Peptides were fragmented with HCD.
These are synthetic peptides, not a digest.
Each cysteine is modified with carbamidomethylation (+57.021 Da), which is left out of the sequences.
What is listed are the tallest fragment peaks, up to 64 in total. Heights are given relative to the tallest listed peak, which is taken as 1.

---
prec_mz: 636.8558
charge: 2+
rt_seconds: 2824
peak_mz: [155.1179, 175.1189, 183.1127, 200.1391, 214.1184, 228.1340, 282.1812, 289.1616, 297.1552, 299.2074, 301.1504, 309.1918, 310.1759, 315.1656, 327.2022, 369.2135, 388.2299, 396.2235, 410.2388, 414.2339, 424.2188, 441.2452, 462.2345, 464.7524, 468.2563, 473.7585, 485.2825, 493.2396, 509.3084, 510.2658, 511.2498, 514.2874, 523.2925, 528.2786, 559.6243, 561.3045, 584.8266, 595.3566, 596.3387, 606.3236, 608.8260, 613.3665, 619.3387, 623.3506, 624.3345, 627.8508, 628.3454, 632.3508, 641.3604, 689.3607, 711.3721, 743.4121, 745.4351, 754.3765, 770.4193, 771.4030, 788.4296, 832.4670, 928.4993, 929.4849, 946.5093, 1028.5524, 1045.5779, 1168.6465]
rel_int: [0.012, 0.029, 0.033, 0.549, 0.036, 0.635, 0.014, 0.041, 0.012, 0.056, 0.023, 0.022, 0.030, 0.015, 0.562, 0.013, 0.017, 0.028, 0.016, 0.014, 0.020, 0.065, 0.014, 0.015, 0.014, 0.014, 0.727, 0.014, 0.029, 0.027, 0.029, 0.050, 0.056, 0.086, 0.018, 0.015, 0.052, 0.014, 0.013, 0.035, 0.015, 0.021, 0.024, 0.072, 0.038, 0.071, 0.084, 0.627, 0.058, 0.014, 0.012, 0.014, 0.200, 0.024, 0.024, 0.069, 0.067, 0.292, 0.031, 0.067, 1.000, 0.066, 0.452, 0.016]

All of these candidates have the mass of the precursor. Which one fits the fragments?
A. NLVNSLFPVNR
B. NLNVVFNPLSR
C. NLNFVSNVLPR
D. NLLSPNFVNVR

Best fit: A

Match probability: 99%
Explained peaks: 175.12 [y1+ +R], 289.16 [y2+ +N], 388.23 [y3+ +V], 485.28 [y4+ +P], 632.35 [y5+ +F], 745.44 [y6+ +L], 832.47 [y7+ +S], 946.51 [y8+ +N], 473.76 [y8++], 1045.58 [y9+ +V], 523.29 [y9++], 228.13 [b2+ +NL], 327.20 [b3+ +V], 441.25 [b4+ +N], 528.28 [b5+ +S], 641.36 [b6+ +L], 788.43 [b7+ +F], 468.26 [y4-NH3+], 928.50 [y8-H2O+], 929.48 [y8-NH3+], 464.75 [y8-H2O++], 1028.55 [y9-NH3+], 514.29 [y9-H2O++], 309.19 [b3-H2O+], 310.18 [b3-NH3+], 424.22 [b4-NH3+], 510.27 [b5-H2O+], 511.25 [b5-NH3+], 623.35 [b6-H2O+], 624.33 [b6-NH3+], 770.42 [b7-H2O+], 771.40 [b7-NH3+], 200.14 [a2+], 299.21 [a3+], 613.37 [a6+], 627.85 [prec-H2O++], 628.35 [prec-NH3++], 214.12 [int(VN)], 297.16 [int(NSL-H2O)], 301.15 [int(VNS)], 315.17 [int(NSL)], 414.23 [int(LVNS)], 462.23 [int(NSLF)]